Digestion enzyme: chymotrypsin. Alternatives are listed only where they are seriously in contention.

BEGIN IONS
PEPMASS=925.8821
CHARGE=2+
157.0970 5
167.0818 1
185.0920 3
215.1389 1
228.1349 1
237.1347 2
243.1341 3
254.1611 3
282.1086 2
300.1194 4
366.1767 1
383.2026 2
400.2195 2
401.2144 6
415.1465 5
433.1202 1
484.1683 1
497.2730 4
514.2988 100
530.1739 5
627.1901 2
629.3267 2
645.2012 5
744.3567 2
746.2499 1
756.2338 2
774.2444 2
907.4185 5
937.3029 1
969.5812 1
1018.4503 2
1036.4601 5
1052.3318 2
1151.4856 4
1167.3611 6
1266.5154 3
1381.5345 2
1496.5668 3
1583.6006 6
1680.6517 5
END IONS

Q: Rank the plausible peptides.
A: GLPSDDDDEYDDPREL - 0.99

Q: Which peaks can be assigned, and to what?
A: y4 514.2988, y13 1583.6006, PSDDD internal 530.1739, y8 1036.4601, PSDDDD internal 645.2012, PSDD internal 415.1465, y7 907.4185, PS-CO internal 157.0970, y14 1680.6517, y4-NH3 497.2730, y9 1151.4856, PSD internal 300.1194, PS internal 185.0920, PR internal 254.1611, y12 1496.5668, y2-H2O 243.1341, y10 1266.5154, y11 1381.5345, PSD-H2O internal 282.1086, y5 629.3267, y3-NH3 400.2195, y6 744.3567, y8-H2O 1018.4503, PRE internal 383.2026, SDDD internal 433.1202, PS-H2O internal 167.0818

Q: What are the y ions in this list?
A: y4, y5, y6, y7, y8, y9, y10, y11, y12, y13 and y14.

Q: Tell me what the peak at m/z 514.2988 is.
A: mz=514.2988; ion=y4; description=the last 4 residues (PREL), charge 1+

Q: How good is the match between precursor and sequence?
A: The mass error is +0.4 ppm, as the calculated m/z is 925.8818.